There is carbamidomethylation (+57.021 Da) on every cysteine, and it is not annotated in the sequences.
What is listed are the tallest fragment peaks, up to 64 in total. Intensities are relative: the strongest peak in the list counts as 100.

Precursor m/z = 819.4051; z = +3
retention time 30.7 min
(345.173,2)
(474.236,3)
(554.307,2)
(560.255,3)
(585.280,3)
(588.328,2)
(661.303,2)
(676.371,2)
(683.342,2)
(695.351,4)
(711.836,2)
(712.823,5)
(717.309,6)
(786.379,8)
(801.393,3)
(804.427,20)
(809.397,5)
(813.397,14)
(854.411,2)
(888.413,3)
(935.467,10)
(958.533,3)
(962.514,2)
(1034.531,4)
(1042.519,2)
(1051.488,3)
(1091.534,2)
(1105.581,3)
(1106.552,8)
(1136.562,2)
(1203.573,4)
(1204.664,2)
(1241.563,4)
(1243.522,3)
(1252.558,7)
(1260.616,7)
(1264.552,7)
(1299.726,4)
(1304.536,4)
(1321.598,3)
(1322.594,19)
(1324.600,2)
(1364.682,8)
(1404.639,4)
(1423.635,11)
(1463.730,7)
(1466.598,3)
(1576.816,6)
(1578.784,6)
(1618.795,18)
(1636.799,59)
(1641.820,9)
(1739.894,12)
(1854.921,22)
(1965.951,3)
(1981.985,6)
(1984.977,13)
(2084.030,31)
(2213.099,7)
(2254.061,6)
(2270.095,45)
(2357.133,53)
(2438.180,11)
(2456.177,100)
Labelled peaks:
y21	2357.133
y20	2270.095
y18	2084.030
y16	1854.921
y7	804.427
p-18(3+)	813.397
y15	1739.894
y8	935.467
y12	1364.682
y21(3+)	786.379
y13	1463.730
y19	2213.099
b11	1252.558
b7	717.309
y14	1576.816
y9	1034.531
b13-18	1404.639
y17-17	1965.951
y10	1105.581
y18(2+)	1042.519
y11	1204.664
Leading candidate: VSGETQDYLVCVAVMPGKDYPK, secure, 99%
Mods: only the fixed ones
Formula: C108H170N26O35S2
Error: +7.0 ppm
Cleavages seen: 14 of 21
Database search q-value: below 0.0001
Stretches of unproven order: T5-Q6, P16-K22

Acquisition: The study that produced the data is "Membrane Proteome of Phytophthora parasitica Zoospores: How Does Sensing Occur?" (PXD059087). Taxonomy: Phytophthora nicotianae. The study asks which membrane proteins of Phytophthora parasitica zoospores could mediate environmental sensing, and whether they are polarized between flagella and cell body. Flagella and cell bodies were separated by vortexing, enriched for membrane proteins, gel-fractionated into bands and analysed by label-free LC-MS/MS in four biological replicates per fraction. Sample details: material: zoospore flagella membrane fraction; time: zoospore stage; medium: V8 liquid medium, then 2% water agar for 7 days, zoospores released in water; extract: membrane-enriched (Mem-PER), SDS-PAGE gel band in-gel tryptic digest. Digestion: trypsin. MS/MS acquired on timsTOF Pro.